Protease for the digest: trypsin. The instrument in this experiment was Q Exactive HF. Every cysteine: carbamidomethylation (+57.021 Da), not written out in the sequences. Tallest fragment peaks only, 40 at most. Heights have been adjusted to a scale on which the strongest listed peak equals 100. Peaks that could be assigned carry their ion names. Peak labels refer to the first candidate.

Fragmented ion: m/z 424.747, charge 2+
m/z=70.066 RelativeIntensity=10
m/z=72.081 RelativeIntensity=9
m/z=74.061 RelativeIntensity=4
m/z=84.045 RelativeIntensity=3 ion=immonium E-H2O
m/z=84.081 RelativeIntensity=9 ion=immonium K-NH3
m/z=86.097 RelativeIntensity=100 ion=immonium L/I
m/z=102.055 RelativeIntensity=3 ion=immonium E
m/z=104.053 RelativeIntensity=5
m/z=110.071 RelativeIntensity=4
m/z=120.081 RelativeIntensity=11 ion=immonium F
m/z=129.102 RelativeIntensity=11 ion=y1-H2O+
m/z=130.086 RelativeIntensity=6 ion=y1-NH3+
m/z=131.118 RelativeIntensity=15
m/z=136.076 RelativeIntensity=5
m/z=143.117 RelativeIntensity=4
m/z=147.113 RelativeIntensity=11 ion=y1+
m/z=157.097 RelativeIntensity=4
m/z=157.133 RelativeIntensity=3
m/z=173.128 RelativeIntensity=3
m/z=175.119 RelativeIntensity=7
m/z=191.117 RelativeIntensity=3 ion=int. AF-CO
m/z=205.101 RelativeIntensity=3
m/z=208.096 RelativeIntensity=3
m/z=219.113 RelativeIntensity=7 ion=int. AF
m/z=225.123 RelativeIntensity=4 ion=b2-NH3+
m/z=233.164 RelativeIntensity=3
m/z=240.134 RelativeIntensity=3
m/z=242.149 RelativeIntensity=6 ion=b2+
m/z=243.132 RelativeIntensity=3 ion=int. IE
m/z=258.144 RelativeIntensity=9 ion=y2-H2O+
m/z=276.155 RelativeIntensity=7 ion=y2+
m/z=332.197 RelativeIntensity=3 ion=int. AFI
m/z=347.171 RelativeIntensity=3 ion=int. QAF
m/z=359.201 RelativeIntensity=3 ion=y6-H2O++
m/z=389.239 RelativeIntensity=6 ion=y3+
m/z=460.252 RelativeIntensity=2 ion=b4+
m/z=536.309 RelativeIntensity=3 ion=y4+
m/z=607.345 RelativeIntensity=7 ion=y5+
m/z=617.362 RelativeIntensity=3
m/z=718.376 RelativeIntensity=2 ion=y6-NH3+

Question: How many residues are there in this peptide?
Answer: Number of residues: 7.

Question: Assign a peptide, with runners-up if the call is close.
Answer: LQAFIEK [0.95]

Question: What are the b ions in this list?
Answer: b2 and b4.